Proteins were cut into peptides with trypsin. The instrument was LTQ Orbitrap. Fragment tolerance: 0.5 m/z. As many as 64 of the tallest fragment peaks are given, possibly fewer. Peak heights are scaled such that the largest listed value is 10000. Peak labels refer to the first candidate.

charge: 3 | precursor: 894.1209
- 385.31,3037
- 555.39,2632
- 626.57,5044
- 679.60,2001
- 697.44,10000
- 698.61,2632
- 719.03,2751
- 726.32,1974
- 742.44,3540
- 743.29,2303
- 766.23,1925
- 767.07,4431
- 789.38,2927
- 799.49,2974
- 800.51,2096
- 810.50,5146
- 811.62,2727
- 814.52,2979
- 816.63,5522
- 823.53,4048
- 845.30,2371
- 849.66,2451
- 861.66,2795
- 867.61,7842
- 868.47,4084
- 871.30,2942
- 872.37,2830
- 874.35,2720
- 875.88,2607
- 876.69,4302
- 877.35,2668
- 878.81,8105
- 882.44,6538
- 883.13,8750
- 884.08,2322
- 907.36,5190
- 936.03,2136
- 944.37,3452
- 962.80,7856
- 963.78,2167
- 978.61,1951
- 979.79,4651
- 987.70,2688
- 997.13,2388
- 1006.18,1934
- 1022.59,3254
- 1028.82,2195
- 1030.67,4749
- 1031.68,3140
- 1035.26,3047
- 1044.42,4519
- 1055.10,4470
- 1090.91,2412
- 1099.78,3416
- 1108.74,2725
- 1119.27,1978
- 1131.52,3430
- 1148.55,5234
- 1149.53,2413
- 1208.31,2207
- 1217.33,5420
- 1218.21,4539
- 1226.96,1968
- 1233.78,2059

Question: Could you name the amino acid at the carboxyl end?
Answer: Lysine [K].

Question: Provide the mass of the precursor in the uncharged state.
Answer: In daltons, 2679.341, from (m/z − 1.00728) × 3.

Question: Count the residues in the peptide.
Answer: A total of 25 residues.

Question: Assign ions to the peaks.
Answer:
- y3, 385.31
- y5, 555.39
- y6, 626.57
- y7, 697.44
- y8, 810.50
- y9, 867.61
- y10, 1030.67
- y11, 1131.52
- y15^2, 767.07
- y16^2, 823.53
- y18^2, 944.37
- y19^2, 979.79
- y20^2, 1044.42
- y21^2, 1108.74
- b17^2, 936.03
- b23^2, 1217.33
- b23-H2O^2, 1208.31
- b8 or b16^2, 907.36
- b10 or b22^2, 1148.55
- y7 13C, 698.61
- y8 13C, 811.62
- y9 13C, 868.47
- y10 13C, 1031.68

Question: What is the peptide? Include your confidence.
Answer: FSTEEEAIKLGNETTYGLAAAVHTK (firm)

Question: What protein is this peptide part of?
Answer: Aldehyde dehydrogenase (LEL_02571, A0A162IWG6, Akanthomyces lecanii), residues 406 to 430.

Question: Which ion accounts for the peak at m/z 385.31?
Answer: The annotation at m/z 385.31 is y3, which stands for the last 3 residues (HTK), charge 1+.

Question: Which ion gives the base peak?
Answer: Ion y7 is the peak at m/z 697.44: the last 7 residues (AAAVHTK), charge 1+.